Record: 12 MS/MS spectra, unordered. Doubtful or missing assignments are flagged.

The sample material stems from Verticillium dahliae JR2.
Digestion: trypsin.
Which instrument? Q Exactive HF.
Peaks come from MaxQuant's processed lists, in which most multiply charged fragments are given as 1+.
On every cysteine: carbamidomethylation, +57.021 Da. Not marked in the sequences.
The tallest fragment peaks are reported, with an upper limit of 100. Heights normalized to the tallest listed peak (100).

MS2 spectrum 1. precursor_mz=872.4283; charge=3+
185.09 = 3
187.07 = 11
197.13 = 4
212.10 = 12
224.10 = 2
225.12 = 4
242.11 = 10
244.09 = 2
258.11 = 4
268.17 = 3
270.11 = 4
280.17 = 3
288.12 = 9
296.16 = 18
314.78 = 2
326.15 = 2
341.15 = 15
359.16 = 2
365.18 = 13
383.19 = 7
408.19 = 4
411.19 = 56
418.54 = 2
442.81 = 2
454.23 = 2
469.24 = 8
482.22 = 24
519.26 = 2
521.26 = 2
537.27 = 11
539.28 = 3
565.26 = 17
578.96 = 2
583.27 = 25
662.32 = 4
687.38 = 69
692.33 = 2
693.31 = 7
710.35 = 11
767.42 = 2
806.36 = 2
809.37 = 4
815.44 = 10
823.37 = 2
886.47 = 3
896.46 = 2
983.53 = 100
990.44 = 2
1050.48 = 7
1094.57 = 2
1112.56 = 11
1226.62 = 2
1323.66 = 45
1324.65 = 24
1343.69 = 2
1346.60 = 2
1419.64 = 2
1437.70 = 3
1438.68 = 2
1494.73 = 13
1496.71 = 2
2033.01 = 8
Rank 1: [-17.0265]-QLADATPGSPSLGNPNEPAQPSNLTR
Match probability: 99%
Mods: cyclisation to pyroglutamate on the N-terminus
Backbone bonds with an ion: 15 of 25
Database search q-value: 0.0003
Observed mass: 2614.263 Da
Residues whose order the peaks leave open: Q1-L2, P7-S9, P10-L12, P21-R26
Assignments:
- 687.38: y6
- 815.44: y7
- 886.47: y8
- 983.53: y9
- 1112.56: y10
- 1226.62: y11
- 1323.66: y12
- 1437.70: y13
- 1494.73: y14
- 896.46: y17++
- 2033.01: y20
- 225.12: b2
- 296.16: b3
- 411.19: b4
- 482.22: b5
- 583.27: b6
- 1094.57: y10-H2O
- 710.35: y13-H2O++
- 565.26: b6-H2O
- 662.32: b7-H2O
- 806.36: b9-H2O
- 990.44: b11-H2O
- 197.13: a2
- 268.17: a3
- 383.19: a4
- 454.23: a5
- 185.09: int(SP)
- 187.07: int(AD)
- 212.10: int(NP)
- 224.10: int(PGS-H2O)
- 242.11: int(PGS)
- 244.09: int(NE)
- 258.11: int(ADA)
- 270.11: int(DAT-H2O)
- 288.12: int(DAT)
- 341.15: int(PNE)
- 359.16: int(ADAT)
- 469.24: int(PSLGN)

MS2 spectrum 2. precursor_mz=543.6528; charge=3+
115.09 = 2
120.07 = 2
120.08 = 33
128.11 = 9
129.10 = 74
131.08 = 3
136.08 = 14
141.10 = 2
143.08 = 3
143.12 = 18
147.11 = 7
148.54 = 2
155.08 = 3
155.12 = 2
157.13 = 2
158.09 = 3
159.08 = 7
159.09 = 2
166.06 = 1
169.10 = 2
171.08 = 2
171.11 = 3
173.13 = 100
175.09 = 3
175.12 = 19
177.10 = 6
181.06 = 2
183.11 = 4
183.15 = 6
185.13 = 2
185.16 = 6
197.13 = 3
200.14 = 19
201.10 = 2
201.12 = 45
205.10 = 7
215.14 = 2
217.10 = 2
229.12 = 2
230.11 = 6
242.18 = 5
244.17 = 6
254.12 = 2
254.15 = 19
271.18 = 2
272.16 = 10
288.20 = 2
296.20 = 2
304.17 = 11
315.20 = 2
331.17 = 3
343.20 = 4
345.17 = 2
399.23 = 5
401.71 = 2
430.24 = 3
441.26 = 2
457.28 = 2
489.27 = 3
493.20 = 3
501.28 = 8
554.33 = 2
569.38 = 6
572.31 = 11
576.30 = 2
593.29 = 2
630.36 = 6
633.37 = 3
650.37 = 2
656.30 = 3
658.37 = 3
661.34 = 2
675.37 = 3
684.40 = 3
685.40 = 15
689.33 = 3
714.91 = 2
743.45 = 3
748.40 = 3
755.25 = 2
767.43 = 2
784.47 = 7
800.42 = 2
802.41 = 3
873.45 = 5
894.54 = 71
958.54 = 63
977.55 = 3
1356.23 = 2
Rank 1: TVLSAAKPIDM[+15.9949]VIVR
Match probability: 95%
Mods: oxidation on M11
Backbone bonds with an ion: 7 of 14
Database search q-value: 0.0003
Observed mass: 1627.937 Da
Residues whose order the peaks leave open: T1-V2, S4-K7, P8-I9, V12-V14
Assignments:
- 175.12: y1
- 633.37: y5
- 748.40: y6
- 958.54: y8
- 658.37: y12++
- 714.91: y13++
- 201.12: b2
- 572.31: b11++
- 158.09: y1-NH3
- 569.38: y5-CH4SO
- 684.40: y6-CH4SO
- 894.54: y8-CH4SO
- 183.11: b2-H2O
- 296.20: b3-H2O
- 173.13: a2
- 230.11: int(SAA)
- 254.15: int(LSA-H2O)
- 271.18: int(AAK)
- 272.16: int(LSA)
- 343.20: int(LSAA)

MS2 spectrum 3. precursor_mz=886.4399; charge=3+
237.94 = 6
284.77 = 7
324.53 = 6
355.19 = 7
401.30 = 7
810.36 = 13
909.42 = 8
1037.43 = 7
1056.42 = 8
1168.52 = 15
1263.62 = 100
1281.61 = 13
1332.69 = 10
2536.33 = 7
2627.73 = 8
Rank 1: DGIDPHDFASLLIPSGLVCFDNVR
Match probability: 60%
Observed mass: 2656.298 Da
Assignments:
- 810.36: y6
- 909.42: y7
- 1263.62: y11
- 1168.52: b11
- 1281.61: b12
- 1037.43: b10-H2O
- 355.19: int(IPSG)

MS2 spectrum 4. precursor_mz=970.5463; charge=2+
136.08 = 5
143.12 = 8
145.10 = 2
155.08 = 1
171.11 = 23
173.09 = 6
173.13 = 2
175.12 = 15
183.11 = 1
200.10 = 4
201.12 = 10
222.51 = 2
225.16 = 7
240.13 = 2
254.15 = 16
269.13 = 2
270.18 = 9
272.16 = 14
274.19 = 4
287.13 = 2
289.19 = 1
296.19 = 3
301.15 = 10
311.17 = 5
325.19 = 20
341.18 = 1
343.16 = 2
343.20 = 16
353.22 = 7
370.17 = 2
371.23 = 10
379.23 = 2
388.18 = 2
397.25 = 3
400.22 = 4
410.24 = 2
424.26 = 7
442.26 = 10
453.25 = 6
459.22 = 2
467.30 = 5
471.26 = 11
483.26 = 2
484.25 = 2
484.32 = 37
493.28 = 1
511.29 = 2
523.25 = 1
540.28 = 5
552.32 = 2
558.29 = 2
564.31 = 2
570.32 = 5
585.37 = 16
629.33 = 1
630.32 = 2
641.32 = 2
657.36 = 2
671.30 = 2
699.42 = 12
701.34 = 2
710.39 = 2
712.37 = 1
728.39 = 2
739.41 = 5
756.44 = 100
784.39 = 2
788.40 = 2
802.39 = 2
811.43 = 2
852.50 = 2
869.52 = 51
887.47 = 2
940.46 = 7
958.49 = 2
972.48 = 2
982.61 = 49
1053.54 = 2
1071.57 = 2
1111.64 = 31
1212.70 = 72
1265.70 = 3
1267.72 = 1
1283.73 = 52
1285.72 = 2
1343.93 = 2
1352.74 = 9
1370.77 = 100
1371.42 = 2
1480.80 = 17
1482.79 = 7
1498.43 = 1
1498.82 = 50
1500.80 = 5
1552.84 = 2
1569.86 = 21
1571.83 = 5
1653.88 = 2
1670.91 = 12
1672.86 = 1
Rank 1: VAVTAQSATELIGNTPLVR
Match probability: 99%
Mods: none
Backbone bonds with an ion: 16 of 18
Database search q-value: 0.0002
Observed mass: 1939.078 Da
Residues whose order the peaks leave open: V1-A2, P16-L17
Assignments:
- 175.12: y1
- 274.19: y2
- 484.32: y4
- 585.37: y5
- 699.42: y6
- 756.44: y7
- 869.52: y8
- 982.61: y9
- 1111.64: y10
- 1212.70: y11
- 1283.73: y12
- 1370.77: y13
- 1498.82: y14
- 1569.86: y15
- 1670.91: y16
- 171.11: b2
- 270.18: b3
- 371.23: b4
- 442.26: b5
- 570.32: b6
- 657.36: b7
- 728.39: b8
- 958.49: b10
- 1071.57: b11
- 467.30: y4-NH3
- 739.41: y7-NH3
- 852.50: y8-NH3
- 1352.74: y13-H2O
- 1480.80: y14-H2O
- 1552.84: y15-NH3
- 1653.88: y16-NH3
- 353.22: b4-H2O
- 424.26: b5-H2O
- 552.32: b6-H2O
- 811.43: b9-H2O
- 143.12: a2
- 145.10: int(TA-CO)
- 155.08: int(TA-H2O)
- 173.09: int(TA)
- 173.13: int(VT-CO)
- 183.11: int(VT-H2O)
- 200.10: int(AQ)
- 201.12: int(VT)
- 254.15: int(AVT-H2O)
- 269.13: int(AQS-H2O)
- 272.16: int(AVT)
- 287.13: int(AQS)
- 301.15: int(TAQ)
- 343.20: int(AVTA)
- 388.18: int(TAQS)
- 400.22: int(VTAQ)

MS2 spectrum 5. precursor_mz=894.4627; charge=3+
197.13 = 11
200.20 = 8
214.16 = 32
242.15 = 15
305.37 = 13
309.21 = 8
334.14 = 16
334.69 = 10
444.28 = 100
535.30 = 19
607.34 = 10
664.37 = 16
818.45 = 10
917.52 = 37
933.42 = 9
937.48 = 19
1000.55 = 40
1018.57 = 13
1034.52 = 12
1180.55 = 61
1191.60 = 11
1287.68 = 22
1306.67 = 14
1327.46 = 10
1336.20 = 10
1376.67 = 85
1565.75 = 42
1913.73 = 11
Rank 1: LAVNHPSVVTWTPVNESWGYPSLK
Match probability: 90%
Mods: none
Backbone bonds with an ion: 10 of 23
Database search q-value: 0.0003
Observed mass: 2680.366 Da
Residues whose order the peaks leave open: L1-H5, P6-V8, W11-T12, P13-V14, N15-E16, S17-W18, P21-K24
Assignments:
- 444.28: y4
- 607.34: y5
- 664.37: y6
- 937.48: y8
- 1180.55: y10
- 1376.67: y12
- 535.30: b5
- 818.45: b8
- 917.52: b9
- 1018.57: b10
- 1000.55: b10-H2O
- 1287.68: b12-H2O
- 197.13: int(PV)

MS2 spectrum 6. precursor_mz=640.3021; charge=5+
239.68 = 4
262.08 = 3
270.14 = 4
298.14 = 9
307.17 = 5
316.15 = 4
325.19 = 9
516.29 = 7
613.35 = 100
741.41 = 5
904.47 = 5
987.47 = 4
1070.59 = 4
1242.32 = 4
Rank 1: DSISSQASSYHVSEYGSPSPVQYQPPPFR
Match probability: 60%
Observed mass: 3196.474 Da
Assignments:
- 516.29: y4
- 613.35: y5
- 307.17: y5++
- 741.41: y6
- 904.47: y7
- 316.15: b3
- 298.14: b3-H2O
- 325.19: int(PVQ)

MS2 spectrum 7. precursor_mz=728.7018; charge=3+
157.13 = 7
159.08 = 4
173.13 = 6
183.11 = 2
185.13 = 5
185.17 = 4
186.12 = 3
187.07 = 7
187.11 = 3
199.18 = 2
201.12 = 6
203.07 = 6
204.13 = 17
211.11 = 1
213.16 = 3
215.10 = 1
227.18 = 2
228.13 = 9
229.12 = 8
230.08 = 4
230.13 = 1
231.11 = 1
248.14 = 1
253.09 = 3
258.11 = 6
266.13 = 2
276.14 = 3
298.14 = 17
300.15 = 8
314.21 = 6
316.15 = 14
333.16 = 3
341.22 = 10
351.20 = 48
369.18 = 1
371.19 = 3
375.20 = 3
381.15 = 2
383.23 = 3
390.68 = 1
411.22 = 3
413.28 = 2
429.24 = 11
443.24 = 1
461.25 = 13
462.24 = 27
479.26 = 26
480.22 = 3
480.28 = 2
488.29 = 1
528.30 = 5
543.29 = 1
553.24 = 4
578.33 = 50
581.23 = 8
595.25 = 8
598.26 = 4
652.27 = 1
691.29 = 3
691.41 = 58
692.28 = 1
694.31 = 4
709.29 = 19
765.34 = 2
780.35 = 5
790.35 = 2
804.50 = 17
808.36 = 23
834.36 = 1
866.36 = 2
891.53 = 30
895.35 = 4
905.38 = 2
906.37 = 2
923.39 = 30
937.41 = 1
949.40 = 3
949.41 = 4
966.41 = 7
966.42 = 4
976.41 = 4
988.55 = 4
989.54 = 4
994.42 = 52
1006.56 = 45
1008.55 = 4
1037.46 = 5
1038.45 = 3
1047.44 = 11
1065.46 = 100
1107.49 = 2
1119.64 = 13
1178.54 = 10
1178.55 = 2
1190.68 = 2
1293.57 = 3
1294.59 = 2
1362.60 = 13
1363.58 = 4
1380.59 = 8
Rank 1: GGDVDHQVDAALDSLLVQFGK
Match probability: 99%
Mods: none
Backbone bonds with an ion: 15 of 20
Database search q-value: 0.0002
Observed mass: 2183.084 Da
Residues whose order the peaks leave open: G1-D3, V4-H6, G20-K21
Assignments:
- 204.13: y2
- 351.20: y3
- 479.26: y4
- 578.33: y5
- 691.41: y6
- 804.50: y7
- 891.53: y8
- 1006.56: y9
- 1119.64: y10
- 1190.68: y11
- 230.08: b3
- 581.23: b6
- 709.29: b7
- 808.36: b8
- 923.39: b9
- 994.42: b10
- 1065.46: b11
- 1178.54: b12
- 1293.57: b13
- 1380.59: b14
- 186.12: y2-H2O
- 187.11: y2-NH3
- 461.25: y4-H2O
- 462.24: y4-NH3
- 988.55: y9-H2O
- 790.35: b8-H2O
- 905.38: b9-H2O
- 976.41: b10-H2O
- 1047.44: b11-H2O
- 1362.60: b14-H2O
- 1363.58: b14-NH3
- 553.24: a6
- 966.42: a10
- 1037.46: a11
- 157.13: int(AL-CO)
- 159.08: int(DA-CO)
- 173.13: int(SL-CO)
- 183.11: int(SL-H2O)
- 185.13: int(AL)
- 185.17: int(LV-CO)
- 187.07: int(DA)
- 199.18: int(LL-CO)
- 201.12: int(SL)
- 203.07: int(DS)
- 213.16: int(LV)
- 215.10: int(DV)
- 227.18: int(LL)
- 228.13: int(QV)
- 229.12: int(LD)
- 248.14: int(QF-CO)
- 253.09: int(DH)
- 266.13: int(HQ)
- 276.14: int(QF)
- 298.14: int(LDS-H2O)
- 300.15: int(ALD)
- 314.21: int(SLL)
- 316.15: int(LDS)
- 333.16: int(QFG)
- 341.22: int(LVQ)
- 371.19: int(DAAL)
- 375.20: int(VQF)
- 381.15: int(DHQ)
- 413.28: int(SLLV)
- 429.24: int(LDSL)
- 480.22: int(VDHQ)
- 488.29: int(LVQF)

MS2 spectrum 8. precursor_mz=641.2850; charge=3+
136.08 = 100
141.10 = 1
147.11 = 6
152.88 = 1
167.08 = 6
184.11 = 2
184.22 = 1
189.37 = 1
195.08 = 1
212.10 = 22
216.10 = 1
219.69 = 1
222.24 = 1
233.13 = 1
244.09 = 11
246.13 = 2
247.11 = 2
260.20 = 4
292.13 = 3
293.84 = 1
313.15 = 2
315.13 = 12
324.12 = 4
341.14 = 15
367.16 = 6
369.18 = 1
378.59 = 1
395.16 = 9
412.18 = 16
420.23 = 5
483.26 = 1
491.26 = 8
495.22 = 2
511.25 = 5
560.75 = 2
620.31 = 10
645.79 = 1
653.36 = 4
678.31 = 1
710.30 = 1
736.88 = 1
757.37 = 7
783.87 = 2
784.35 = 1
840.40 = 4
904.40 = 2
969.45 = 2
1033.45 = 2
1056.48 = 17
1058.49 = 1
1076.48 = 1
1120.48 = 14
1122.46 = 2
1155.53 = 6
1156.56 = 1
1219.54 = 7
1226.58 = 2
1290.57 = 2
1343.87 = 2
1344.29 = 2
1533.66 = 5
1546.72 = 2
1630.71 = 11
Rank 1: GAYPNEAVSEM[+15.9949]HEACLK
Match probability: 99%
Mods: oxidation on M11
Backbone bonds with an ion: 14 of 16
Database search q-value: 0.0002
Observed mass: 1920.833 Da
Residues whose order the peaks leave open: G1-Y3
Assignments:
- 147.11: y1
- 260.20: y2
- 420.23: y3
- 491.26: y4
- 620.31: y5
- 757.37: y6
- 904.40: y7
- 1033.45: y8
- 1120.48: y9
- 560.75: y9++
- 1219.54: y10
- 1290.57: y11
- 645.79: y11++
- 710.30: y12++
- 1533.66: y13
- 1630.71: y14
- 292.13: b3
- 840.40: y7-CH4SO
- 969.45: y8-CH4SO
- 1056.48: y9-CH4SO
- 1226.58: y11-CH4SO
- 784.35: b8-H2O
- 184.11: int(PN-CO)
- 212.10: int(PN)
- 216.10: int(NE-CO)
- 244.09: int(NE)
- 315.13: int(NEA)
- 341.14: int(PNE)
- 412.18: int(PNEA)
- 511.25: int(PNEAV)
- 136.08: Y immonium

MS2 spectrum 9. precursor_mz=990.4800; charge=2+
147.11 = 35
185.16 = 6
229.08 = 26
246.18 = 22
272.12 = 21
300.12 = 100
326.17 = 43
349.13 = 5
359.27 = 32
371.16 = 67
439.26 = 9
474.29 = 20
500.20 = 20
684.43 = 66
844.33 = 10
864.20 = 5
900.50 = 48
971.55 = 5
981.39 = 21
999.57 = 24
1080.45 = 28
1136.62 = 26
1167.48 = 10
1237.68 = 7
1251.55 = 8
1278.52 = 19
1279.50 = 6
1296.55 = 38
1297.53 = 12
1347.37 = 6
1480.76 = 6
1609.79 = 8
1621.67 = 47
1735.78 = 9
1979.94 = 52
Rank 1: [+42.0106]-ADAAEENTHVSEPLDLVK
Match probability: 99%
Mods: acetylation on the N-terminus
Backbone bonds with an ion: 14 of 17
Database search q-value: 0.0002
Observed mass: 1978.945 Da
Residues whose order the peaks leave open: A1-D2, E6-N7, P13-L14
Assignments:
- 147.11: y1
- 246.18: y2
- 359.27: y3
- 474.29: y4
- 684.43: y6
- 900.50: y8
- 999.57: y9
- 1136.62: y10
- 1237.68: y11
- 1480.76: y13
- 1609.79: y14
- 229.08: b2
- 300.12: b3
- 371.16: b4
- 500.20: b5
- 844.33: b8
- 981.39: b9
- 1080.45: b10
- 1167.48: b11
- 1296.55: b12
- 1621.67: b15
- 1278.52: b12-H2O
- 1279.50: b12-NH3
- 272.12: a3
- 1979.94: p
- 326.17: int(PLD)
- 439.26: int(PLDL)

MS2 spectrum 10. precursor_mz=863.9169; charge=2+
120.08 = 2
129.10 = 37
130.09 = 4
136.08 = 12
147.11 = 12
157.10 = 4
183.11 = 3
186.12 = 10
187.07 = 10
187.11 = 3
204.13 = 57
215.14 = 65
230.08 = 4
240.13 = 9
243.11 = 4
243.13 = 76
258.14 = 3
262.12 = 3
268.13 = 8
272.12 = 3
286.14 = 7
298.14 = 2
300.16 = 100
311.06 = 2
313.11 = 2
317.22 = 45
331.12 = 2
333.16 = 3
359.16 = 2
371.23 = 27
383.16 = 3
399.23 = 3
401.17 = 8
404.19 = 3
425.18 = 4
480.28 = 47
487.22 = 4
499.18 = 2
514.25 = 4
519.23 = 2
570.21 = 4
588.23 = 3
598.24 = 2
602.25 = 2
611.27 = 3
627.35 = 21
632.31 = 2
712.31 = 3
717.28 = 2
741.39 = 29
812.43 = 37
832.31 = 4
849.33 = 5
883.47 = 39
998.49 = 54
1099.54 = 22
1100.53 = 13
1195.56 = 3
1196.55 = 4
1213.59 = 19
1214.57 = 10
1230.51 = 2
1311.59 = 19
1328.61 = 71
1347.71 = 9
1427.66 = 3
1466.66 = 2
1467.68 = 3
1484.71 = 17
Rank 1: IEGVDNTDAANFYLGK
Match probability: 99%
Mods: none
Backbone bonds with an ion: 14 of 15
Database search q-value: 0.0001
Observed mass: 1725.819 Da
Residues whose order the peaks leave open: I1-E2
Assignments:
- 147.11: y1
- 204.13: y2
- 317.22: y3
- 480.28: y4
- 627.35: y5
- 741.39: y6
- 812.43: y7
- 883.47: y8
- 998.49: y9
- 1099.54: y10
- 1213.59: y11
- 1328.61: y12
- 1427.66: y13
- 1484.71: y14
- 243.13: b2
- 300.16: b3
- 399.23: b4
- 514.25: b5
- 129.10: y1-H2O
- 130.09: y1-NH3
- 186.12: y2-H2O
- 187.11: y2-NH3
- 1195.56: y11-H2O
- 1196.55: y11-NH3
- 1311.59: y12-NH3
- 1467.68: y14-NH3
- 611.27: b6-NH3
- 712.31: b7-NH3
- 1230.51: b12-NH3
- 215.14: a2
- 371.23: a4
- 157.10: int(GV)
- 187.07: int(EG)
- 230.08: int(DN)
- 262.12: int(NF)
- 268.13: int(EGV-H2O)
- 272.12: int(GVD)
- 286.14: int(EGV)
- 313.11: int(DNT-H2O)
- 331.12: int(DNT)
- 333.16: int(ANF)
- 401.17: int(EGVD)
- 404.19: int(AANF)
- 425.18: int(NFY)
- 120.08: F immonium
- 136.08: Y immonium

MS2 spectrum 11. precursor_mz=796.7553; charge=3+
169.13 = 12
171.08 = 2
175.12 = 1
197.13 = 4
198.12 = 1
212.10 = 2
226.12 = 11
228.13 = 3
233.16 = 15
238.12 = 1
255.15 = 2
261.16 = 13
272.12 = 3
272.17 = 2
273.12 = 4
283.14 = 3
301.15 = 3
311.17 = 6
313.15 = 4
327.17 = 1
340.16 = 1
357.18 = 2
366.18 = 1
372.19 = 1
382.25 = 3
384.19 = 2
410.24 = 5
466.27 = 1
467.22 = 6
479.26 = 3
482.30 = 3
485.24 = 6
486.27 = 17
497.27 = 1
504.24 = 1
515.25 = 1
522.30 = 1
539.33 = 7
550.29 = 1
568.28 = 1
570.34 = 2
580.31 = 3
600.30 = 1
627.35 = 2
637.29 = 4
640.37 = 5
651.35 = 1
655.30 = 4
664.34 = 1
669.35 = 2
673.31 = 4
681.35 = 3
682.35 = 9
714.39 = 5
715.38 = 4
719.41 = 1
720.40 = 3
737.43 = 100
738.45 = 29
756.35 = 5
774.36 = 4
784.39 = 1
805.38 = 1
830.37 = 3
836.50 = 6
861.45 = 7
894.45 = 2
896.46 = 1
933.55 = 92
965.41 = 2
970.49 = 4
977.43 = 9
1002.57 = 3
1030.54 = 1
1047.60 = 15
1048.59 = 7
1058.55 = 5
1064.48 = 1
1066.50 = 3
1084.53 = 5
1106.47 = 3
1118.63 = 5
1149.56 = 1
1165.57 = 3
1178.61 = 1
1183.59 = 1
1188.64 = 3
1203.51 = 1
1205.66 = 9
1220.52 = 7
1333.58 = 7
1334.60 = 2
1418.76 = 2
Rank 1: TSTPQSATPVGGVSANPVPTGPLPR
Match probability: 99%
Mods: none
Backbone bonds with an ion: 16 of 24
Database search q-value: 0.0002
Observed mass: 2387.244 Da
Residues whose order the peaks leave open: T1-Q5, S6-A7, P9-V10, P22-L23
Assignments:
- 175.12: y1
- 272.17: y2
- 482.30: y4
- 539.33: y5
- 640.37: y6
- 737.43: y7
- 836.50: y8
- 933.55: y9
- 1047.60: y10
- 1118.63: y11
- 1205.66: y12
- 1418.76: y15
- 515.25: b5
- 673.31: b7
- 774.36: b8
- 970.49: b10
- 1084.53: b12
- 1183.59: b13
- 255.15: y2-NH3
- 522.30: y5-NH3
- 719.41: y7-H2O
- 720.40: y7-NH3
- 410.24: y8-NH3++
- 1188.64: y12-NH3
- 171.08: b2-H2O
- 272.12: b3-H2O
- 655.30: b7-H2O
- 756.35: b8-H2O
- 1066.50: b12-H2O
- 1165.57: b13-H2O
- 169.13: int(PV-CO)
- 197.13: int(PV)
- 198.12: int(PQ-CO)
- 212.10: int(NP)
- 226.12: int(PQ)
- 273.12: int(SAN)
- 283.14: int(ANP)
- 301.15: int(GGVS)
- 311.17: int(NPV)
- 313.15: int(PQS)
- 327.17: int(TPQ)
- 357.18: int(SATP)
- 384.19: int(PQSA)
- 466.27: int(PTGPL)
- 485.24: int(PQSAT)
- 497.27: int(PVGGVS)

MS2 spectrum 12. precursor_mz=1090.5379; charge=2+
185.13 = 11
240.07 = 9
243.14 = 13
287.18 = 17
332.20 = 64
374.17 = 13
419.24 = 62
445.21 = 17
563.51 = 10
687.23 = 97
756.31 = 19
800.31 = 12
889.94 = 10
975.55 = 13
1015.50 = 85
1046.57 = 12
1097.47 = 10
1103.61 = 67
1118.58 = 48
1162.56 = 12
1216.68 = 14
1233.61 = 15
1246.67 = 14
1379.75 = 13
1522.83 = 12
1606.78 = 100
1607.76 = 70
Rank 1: LAFLEPFEAFPEGDLEDLK
Match probability: 90%
Mods: none
Backbone bonds with an ion: 6 of 18
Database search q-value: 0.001
Observed mass: 2179.061 Da
Residues whose order the peaks leave open: L1-A2, L4-E5, P6-E8, P11-K19
Assignments:
- 1015.50: y9
- 1162.56: y10
- 1233.61: y11
- 1606.78: y14
- 185.13: b2
- 332.20: b3
- 374.17: int(EPF)
- 445.21: int(PFEA)